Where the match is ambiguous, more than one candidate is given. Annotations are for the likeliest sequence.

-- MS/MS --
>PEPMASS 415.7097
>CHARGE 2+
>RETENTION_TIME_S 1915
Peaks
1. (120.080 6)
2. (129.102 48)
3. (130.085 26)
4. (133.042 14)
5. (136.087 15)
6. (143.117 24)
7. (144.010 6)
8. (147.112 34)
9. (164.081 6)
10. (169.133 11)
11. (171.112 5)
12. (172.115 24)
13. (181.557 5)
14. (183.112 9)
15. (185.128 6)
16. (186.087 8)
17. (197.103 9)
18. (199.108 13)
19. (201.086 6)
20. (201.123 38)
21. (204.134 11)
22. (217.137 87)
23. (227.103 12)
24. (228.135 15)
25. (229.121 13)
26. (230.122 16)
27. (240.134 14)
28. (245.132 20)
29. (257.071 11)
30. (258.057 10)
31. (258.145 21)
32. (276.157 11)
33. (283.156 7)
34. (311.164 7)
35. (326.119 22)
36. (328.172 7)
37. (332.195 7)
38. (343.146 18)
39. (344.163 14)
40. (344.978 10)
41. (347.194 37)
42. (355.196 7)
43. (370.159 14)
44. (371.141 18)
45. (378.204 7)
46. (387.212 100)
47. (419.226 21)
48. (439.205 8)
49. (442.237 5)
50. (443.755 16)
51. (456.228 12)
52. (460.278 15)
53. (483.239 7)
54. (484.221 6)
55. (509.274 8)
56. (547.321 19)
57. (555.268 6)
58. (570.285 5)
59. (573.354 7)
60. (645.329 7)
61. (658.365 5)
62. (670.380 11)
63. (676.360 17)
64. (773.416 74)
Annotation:
147.112	y1 +K
276.157	y2 +E
347.194	y3 +A
460.278	y4 +L
573.354	y5 +L
258.057	b2 +C[Pyro-carbamidomethyl]N
371.141	b3 +L
484.221	b4 +L
555.268	b5 +A
129.102	y1-18
130.085	y1-17
258.145	y2-18
670.380	y6-17
343.146	a3
456.228	a4
Ranked matches:
1. C[Pyro-carbamidomethyl]NLLAEK: medium, 75%
2. none of these: very low, 25%
Precursor neutral mass: 829.405 Da

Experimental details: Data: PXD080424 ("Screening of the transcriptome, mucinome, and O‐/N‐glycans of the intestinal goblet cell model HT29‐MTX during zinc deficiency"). Organism(s): Homo sapiens. Protein cleavage by trypsin. Setup: Orbitrap Eclipse, HCD.